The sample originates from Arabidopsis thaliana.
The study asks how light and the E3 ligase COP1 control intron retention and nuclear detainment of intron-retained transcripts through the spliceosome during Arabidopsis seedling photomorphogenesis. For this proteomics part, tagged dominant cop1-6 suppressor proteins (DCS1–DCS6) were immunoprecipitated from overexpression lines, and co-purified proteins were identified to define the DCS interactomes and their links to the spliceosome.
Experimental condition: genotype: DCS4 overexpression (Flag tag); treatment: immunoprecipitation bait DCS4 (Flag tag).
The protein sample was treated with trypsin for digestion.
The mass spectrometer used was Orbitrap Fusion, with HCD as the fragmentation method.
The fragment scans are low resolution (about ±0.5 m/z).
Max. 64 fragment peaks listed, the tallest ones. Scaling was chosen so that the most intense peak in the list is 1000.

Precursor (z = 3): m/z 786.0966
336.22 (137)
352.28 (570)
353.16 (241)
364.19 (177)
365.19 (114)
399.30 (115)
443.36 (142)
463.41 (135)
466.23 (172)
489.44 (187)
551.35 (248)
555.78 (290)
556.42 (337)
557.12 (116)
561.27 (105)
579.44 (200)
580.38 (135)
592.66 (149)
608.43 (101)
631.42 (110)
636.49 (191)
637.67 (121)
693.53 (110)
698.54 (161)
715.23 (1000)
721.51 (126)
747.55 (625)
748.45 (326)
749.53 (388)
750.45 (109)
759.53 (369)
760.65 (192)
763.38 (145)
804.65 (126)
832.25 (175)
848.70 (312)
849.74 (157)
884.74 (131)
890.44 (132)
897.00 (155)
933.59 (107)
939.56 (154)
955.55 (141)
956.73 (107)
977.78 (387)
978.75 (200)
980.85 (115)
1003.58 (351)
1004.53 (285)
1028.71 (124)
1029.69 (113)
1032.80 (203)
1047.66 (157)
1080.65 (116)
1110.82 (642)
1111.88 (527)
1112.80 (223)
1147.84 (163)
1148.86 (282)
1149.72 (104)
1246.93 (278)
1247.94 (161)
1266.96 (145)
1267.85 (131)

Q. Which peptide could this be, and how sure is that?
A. {"TIHGGIGLVELGVPEHPVAQPVH": 0.99}

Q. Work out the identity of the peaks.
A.
ion	m/z
y3 or b3	352.28
b10++	489.44
y5	551.35
b6	579.44
a7	608.43
b7	636.49
y7	747.55
y7 isotope	748.45
b8	749.53
b8 isotope	750.45
y15++	804.65
b9	848.70
b9 isotope	849.74
y8	884.74
b10	977.78
b10 isotope	978.75
y10	1110.82
y10 isotope	1111.88
b12	1147.84
b13	1246.93
b13 isotope	1247.94

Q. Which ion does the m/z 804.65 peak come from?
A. That's y15++ at m/z 804.65, in other words the last 15 residues (VELGVPEHPVAQPVH), charge 2+.

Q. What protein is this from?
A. ATP-dependent RNA helicase DEAH11, chloroplastic (At4g01020, P0CE10), residues 1763 to 1785; the same sequence is also encoded elsewhere (other genes: 2).

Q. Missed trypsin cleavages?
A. It has none.

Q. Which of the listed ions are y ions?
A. y5, y7, y8, y10 and y15.